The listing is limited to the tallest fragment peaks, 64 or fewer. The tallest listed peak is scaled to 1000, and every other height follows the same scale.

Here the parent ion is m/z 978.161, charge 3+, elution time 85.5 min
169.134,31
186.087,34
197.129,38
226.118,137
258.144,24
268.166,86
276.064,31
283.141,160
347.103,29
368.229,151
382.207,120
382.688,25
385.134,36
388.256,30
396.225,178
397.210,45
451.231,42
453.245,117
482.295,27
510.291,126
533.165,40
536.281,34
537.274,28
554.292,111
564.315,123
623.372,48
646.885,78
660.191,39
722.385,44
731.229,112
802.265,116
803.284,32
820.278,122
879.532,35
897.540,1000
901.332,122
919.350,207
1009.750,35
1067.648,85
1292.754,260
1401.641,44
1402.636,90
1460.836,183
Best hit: EGTDC[+57.0215]DAAVPVANATPAPQGIPPTTIIQK
P(correct): 90%
Chemical formula: C126H206N34O44S; Matched intensity: 87%; Bonds covered: 7 of 28; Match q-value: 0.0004; Residues whose order the peaks leave open: E1-A8, P10-T15, P16-A17, P18-Q19, G20-I21, P22-I26, I27-K29
Annotated peaks: 169.134 = int(VP-CO) | 186.087 = int(AN) | 197.129 = int(VP) | 226.118 = int(PQ) | 258.144 = y2-NH3 | 268.166 = int(AVP) | 276.064 = int(DC[+57.0215]) | 283.141 = int(PQG) | 347.103 = int(C[+57.0215]DA) | 382.207 = int(PVAN) | 385.134 = b4-H2O | 388.256 = y3 | 396.225 = int(PQGI) | 397.210 = int(PPTT) | 451.231 = int(PAPQG) | 453.245 = int(PVANA) | 510.291 = int(PPTTI) | 554.292 = int(PVANAT) | 564.315 = int(PAPQGI) | 646.885 = y12^2 | 660.191 = b6-H2O | 731.229 = b7-H2O | 802.265 = b8-H2O | 820.278 = b8 | 879.532 = y8-H2O | 897.540 = y8 | 901.332 = b9-H2O | 919.350 = b9 | 1067.648 = y10 | 1292.754 = y12 | 1460.836 = y14

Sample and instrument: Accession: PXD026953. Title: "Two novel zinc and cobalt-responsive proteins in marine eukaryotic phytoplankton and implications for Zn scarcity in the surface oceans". Sample details: organism: Thalassiosira pseudonana; strain: CCMP1335; material: whole cells; treatment: cobalt added (no zinc); time: log phase; medium: EDTA-buffered trace metal seawater medium. Proteolysis: trypsin. Mass spectrometer: Q Exactive.